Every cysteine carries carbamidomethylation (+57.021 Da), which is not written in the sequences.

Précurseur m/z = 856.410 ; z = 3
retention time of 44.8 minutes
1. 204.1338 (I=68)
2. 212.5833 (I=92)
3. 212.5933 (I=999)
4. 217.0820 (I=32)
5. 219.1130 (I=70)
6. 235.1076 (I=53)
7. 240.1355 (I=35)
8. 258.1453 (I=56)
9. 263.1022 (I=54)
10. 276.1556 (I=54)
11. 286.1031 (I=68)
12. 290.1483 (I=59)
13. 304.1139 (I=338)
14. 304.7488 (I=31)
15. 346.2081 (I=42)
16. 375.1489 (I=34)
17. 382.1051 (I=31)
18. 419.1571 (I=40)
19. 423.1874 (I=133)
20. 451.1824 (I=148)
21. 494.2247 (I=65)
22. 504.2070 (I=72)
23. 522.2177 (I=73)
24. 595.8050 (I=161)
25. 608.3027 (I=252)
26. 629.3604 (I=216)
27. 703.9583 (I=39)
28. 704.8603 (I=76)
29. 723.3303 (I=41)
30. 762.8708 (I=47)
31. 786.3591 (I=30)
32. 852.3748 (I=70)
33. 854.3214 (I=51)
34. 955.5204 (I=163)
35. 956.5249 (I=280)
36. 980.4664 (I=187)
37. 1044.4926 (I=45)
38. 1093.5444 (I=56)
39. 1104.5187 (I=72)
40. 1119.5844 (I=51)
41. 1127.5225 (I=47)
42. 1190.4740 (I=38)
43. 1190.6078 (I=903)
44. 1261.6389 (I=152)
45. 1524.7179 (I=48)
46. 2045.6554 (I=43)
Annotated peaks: y2 +EK 276.16, y5 +FGQ 608.30, y6 +D 723.33, y7 +E 852.37, y8 +K 980.47, y9 +I 1093.54, y10 +P 1190.61, y10²⁺ 595.81, y11 +A 1261.64, y12²⁺ +F 704.86, b2 +[Acetyl]-QD 286.10, b9 1044.49, y2-H2O 258.15, internal STD 304.11, internal STDF 451.18
Ranked matches:
  [Acetyl]-QDKQEGKSTDFAPIKEDFGQEK	confident
Modifications: acetylation on the N-terminus | From protein: Microtubule-associated protein 1B (MAP1B, P46821) | Residues: 1455-1476 | Protein's organism: Homo sapiens | Precursor neutral mass: 2566.208 Da

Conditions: The analysed material came from Homo sapiens. The sample: strain: primary adipose-derived stem cells; medium: StemPro E8 serum- and albumin-free medium; time: 24 h preconditioning; method: nanoUPLC C18 reversed phase, Q Exactive Plus, positive mode, label-free. Peptide fragmentation: HCD.